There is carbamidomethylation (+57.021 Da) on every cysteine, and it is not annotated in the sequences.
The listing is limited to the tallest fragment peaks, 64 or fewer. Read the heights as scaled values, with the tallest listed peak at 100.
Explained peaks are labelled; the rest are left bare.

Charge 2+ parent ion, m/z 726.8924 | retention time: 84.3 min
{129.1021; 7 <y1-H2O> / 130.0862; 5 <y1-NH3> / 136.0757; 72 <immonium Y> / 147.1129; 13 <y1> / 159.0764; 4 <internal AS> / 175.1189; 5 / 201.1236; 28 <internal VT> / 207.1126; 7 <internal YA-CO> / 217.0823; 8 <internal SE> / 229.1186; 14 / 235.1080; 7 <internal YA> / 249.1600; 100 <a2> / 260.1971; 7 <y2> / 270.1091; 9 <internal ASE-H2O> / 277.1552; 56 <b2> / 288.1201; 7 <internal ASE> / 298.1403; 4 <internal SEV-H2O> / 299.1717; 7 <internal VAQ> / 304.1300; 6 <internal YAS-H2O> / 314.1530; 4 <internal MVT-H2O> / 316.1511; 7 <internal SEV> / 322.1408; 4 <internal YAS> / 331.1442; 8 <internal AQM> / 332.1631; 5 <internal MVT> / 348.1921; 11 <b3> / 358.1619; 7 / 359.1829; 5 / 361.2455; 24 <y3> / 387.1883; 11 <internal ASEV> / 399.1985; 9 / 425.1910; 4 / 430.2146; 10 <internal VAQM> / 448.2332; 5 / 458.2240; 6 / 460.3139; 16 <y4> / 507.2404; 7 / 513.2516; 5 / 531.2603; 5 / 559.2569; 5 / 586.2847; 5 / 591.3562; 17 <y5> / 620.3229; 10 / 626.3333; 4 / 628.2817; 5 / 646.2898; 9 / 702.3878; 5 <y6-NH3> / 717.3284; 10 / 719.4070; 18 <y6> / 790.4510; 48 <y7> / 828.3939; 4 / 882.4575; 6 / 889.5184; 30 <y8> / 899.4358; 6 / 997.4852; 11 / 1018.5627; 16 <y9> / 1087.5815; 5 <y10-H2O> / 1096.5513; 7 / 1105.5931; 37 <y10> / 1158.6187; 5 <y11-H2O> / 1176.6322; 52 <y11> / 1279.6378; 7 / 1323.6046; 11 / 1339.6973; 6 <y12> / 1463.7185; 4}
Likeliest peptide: LYASEVAQMVTIK (prob. 99%)
Precursor mass error: +0.6 ppm; Intensity explained: 80%; Bonds covered: 12 of 12; Precursor neutral mass: 1451.770 Da; Order taken from the database: none
Further peaks fit a co-eluting peptide: DLEVDYVIESSGK, 2+, precursor 727.36. Ions: b2 at 229.1186, b3 at 358.1619, y5 at 507.2404, y6 at 620.3229, y8 at 882.4575, y9 at 997.4852, y10 at 1096.5513

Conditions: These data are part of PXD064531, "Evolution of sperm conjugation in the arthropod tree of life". Sample details: organism: Cuerna striata; material: spermatostyles (pooled from several males); extract: SDS-PAGE gel slice, in-gel tryptic digest; fraction: gel slice 3. Protein cleavage by trypsin. Analysis was carried out on Orbitrap Fusion Lumos.